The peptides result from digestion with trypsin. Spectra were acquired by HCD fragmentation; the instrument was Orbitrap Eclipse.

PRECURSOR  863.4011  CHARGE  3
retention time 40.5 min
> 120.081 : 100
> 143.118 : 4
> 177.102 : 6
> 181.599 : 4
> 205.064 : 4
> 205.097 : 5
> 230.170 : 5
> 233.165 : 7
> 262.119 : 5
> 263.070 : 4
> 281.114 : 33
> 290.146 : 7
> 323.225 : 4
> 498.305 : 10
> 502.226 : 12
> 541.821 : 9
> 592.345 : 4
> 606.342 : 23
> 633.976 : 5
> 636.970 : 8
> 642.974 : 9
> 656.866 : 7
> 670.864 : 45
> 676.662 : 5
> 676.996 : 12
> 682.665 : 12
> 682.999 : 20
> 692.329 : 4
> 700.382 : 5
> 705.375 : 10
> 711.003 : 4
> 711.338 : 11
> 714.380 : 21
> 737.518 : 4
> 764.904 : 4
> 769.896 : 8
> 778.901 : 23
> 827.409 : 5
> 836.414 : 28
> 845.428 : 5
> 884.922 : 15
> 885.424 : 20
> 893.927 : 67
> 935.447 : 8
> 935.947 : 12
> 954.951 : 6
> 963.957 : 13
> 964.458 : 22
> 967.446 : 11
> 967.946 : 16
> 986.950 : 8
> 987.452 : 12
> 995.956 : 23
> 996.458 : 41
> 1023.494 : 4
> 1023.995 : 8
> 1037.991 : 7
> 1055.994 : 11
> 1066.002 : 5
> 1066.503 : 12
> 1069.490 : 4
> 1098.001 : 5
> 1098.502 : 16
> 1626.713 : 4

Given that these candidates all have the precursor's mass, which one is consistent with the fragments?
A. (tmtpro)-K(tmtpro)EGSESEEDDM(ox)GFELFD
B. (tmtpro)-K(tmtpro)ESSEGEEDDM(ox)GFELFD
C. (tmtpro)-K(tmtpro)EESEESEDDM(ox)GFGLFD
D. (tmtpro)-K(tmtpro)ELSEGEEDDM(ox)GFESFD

The answer is C. Compare the matched b and y ions: 3 for A, 3 for B, 14 for C and 2 for D.

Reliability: 0.99
Peak identities:
y2+ 281.114
b1+ 737.518
b3++ 498.305
b4++ 541.821
b5++ 606.342
b6++ 670.864
b7++ 714.380
b8++ 778.901
b9++ 836.414
b10++ 893.927
b11++ 967.446
b12++ 995.956
b13++ 1069.490
b14++ 1098.001
b7-H2O++ 705.375
b8-H2O++ 769.896
b9-H2O++ 827.409
b10-H2O++ 884.922
b12-H2O++ 986.950
b12-NH3++ 987.452
int. GF-CO 177.102
int. M(ox)G 205.064
int. GF 205.097
int. GFG 262.119
int. DM(ox) 263.070
imm(F) 120.081
b10-H2O++ M+1 885.424
b11++ M+1 967.946
b12++ M+1 996.458